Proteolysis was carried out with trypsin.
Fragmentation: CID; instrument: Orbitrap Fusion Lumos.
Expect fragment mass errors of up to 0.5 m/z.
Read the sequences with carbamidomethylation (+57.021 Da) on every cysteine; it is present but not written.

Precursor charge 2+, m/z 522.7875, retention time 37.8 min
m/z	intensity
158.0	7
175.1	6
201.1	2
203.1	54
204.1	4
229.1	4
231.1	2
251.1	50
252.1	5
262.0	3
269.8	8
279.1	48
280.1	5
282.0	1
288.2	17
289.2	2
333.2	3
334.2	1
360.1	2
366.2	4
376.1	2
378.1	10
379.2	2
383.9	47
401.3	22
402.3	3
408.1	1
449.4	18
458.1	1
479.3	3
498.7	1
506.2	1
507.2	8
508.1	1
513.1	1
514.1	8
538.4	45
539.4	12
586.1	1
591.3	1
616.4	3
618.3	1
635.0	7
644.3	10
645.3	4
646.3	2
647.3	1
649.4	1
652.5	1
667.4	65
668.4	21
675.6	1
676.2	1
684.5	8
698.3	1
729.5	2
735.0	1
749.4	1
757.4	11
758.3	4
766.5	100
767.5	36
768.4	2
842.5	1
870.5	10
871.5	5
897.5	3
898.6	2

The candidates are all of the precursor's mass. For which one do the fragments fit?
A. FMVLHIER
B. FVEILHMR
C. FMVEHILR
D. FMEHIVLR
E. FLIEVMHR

C: FMVEHILR. Matched b and y ions stand at 10 for A, 6 for B, 17 for C, 12 for D and 4 for E.

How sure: secure, 99%
Peaks accounted for:
* 158.0 = y1-NH3
* 175.1 = y1
* 251.1 = a2
* 269.8 = y4^2+
* 279.1 = b2
* 288.2 = y2
* 378.1 = b3
* 379.2 = b3 13C
* 383.9 = y6^2+
* 401.3 = y3
* 402.3 = y3 13C
* 449.4 = y7^2+
* 479.3 = a4
* 507.2 = b4
* 508.1 = b4 13C
* 538.4 = y4
* 539.4 = y4 13C
* 616.4 = a5
* 644.3 = b5
* 645.3 = b5 13C
* 667.4 = y5
* 668.4 = y5 13C
* 729.5 = a6
* 757.4 = b6
* 758.3 = b6 13C
* 766.5 = y6
* 767.5 = y6 13C
* 870.5 = b7
* 871.5 = b7 13C
* 897.5 = y7
* 898.6 = y7 13C